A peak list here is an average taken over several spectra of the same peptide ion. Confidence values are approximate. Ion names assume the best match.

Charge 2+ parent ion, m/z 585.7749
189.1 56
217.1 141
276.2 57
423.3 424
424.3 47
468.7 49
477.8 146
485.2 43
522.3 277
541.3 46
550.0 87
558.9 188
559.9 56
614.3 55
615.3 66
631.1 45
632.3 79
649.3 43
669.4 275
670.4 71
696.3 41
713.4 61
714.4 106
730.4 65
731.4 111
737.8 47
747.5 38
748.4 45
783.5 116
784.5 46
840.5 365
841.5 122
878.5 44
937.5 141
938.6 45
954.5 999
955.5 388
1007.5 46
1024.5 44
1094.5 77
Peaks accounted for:
189.1,a2
217.1,b2
276.2,y2
423.3,y3
424.3,y3 isotope
477.8,y8^2+
485.2,b5-NH3
522.3,y4
632.3,b6-NH3
649.3,b6
669.4,y5
670.4,y5 isotope
730.4,b7-H2O
731.4,b7-NH3
748.4,b7
783.5,y6
784.5,y6 isotope
840.5,y7
841.5,y7 isotope
878.5,b8-NH3
937.5,y8-NH3
938.6,y8-NH3 isotope
954.5,y8
955.5,y8 isotope
1007.5,b9-NH3
1024.5,b9
Top candidate: SENGNFVFEK
Confidence: secure
Could also be: none in contention
Mods: none | Chemical formula: C52H75N13O18 | Backbone bonds with an ion: 8 of 9 | Order not shown by the fragments: S1-E2

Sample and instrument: The biological material was derived from Schizosaccharomyces pombe. The fragments were produced by CID. The fragment scans are low resolution (about ±0.5 m/z).